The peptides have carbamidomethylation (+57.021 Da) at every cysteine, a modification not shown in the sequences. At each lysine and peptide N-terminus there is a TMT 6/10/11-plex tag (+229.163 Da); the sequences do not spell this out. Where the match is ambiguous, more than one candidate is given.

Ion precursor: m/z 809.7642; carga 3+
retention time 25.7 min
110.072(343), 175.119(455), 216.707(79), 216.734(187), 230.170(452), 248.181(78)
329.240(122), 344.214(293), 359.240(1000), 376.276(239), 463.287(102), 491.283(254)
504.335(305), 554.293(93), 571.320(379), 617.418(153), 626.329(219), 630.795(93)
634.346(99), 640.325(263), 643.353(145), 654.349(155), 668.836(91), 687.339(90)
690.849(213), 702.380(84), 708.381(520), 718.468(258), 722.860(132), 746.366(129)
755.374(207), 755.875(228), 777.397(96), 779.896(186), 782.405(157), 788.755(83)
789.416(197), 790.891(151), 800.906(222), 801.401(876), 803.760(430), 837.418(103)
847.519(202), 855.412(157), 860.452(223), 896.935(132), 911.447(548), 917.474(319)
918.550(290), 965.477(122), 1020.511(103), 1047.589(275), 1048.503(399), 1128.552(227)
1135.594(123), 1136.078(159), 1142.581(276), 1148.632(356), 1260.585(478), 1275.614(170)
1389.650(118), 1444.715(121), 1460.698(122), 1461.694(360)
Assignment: VMGGQSAGPQHTEAETIQK
Certainty: 99%
Other possibilities: -
Modified residues: only the fixed ones | Elemental formula: C97[13C]8H173N27[15N]2O34S | Calculated mass: 2426.2630 Da | Matched intensity: 41% | Precursor neutral mass: 2426.271 Da | Residues whose order the peaks leave open: M2-Q5, P9-Q10
Marked peaks: [(110.072, "imm. H"), (230.170, "intact tag"), (329.240, "b1"), (376.276, "y1"), (504.335, "y2"), (617.418, "y3"), (634.346, "y9-18(2+)"), (640.325, "b11(2+)"), (643.353, "y9(2+)"), (690.849, "b12(2+)"), (702.380, "b5"), (718.468, "y4"), (746.366, "b13-18(2+)"), (755.374, "b13(2+)"), (755.875, "b13(2+) 13C"), (789.416, "b6"), (790.891, "b14(2+)"), (803.760, "p-18(3+)"), (847.519, "y5"), (855.412, "b15(2+)"), (860.452, "b7"), (896.935, "b16-18(2+)"), (917.474, "b8"), (918.550, "y6"), (1047.589, "y7"), (1142.581, "b10"), (1148.632, "y8")]

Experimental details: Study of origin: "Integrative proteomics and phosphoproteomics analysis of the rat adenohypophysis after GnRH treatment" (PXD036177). Organism(s): Rattus norvegicus. Sample conditions: material: adenohypophysis; multiplexed conditions: negative control and GnRH (gonadorelin) treated. The sample was digested using trypsin. The instrument was Q Exactive HF, and the fragmentation method was HCD.